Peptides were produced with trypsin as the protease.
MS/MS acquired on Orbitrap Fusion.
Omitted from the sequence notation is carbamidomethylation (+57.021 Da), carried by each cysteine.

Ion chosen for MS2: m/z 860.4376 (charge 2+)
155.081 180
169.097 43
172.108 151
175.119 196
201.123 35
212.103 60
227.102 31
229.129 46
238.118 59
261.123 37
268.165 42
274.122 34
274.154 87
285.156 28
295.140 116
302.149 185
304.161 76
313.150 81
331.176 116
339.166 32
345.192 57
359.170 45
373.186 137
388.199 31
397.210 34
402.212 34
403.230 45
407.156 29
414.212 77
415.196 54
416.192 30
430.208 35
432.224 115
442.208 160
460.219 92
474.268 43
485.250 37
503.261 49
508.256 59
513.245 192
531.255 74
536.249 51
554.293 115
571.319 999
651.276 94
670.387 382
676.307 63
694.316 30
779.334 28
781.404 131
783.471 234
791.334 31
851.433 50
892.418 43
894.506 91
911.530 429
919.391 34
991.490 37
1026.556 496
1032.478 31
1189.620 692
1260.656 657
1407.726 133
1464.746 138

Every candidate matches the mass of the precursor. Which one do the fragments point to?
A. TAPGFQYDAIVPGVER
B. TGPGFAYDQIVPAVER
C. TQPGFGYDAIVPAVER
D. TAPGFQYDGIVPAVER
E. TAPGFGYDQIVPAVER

B; TGPGFAYDQIVPAVER. A count of matched b and y ions gives 3 for A, 18 for B, 9 for C, 7 for D and 12 for E.

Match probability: 0.99
Labelled peaks: 155.08 = int(GP) | 169.10 = int(PA) | 175.12 = y1 | 212.10 = int(GPG) | 238.12 = b3-H2O | 268.17 = int(VPA) | 285.16 = a4 | 295.14 = b4-H2O | 302.15 = int(PGF) | 304.16 = y2 | 313.15 = b4 | 359.17 = int(GPGF) | 373.19 = int(PGFA) | 397.21 = int(PAVE) | 403.23 = y3 | 407.16 = int(YDQ) | 432.22 = a5 | 442.21 = b5-H2O | 460.22 = b5 | 474.27 = y4 | 503.26 = a6 | 513.25 = b6-H2O | 531.26 = b6 | 536.25 = int(PGFAY) | 554.29 = y5-NH3 | 571.32 = y5 | 651.28 = int(PGFAYD) | 670.39 = y6 | 676.31 = b7-H2O | 694.32 = b7 | 781.40 = y14++ | 783.47 = y7 | 791.33 = b8-H2O | 851.43 = precursor-H2O++ | 894.51 = y8-NH3 | 911.53 = y8 | 919.39 = b9-H2O | 1026.56 = y9 | 1032.48 = b10-H2O | 1189.62 = y10 | 1260.66 = y11 | 1407.73 = y12 | 1464.75 = y13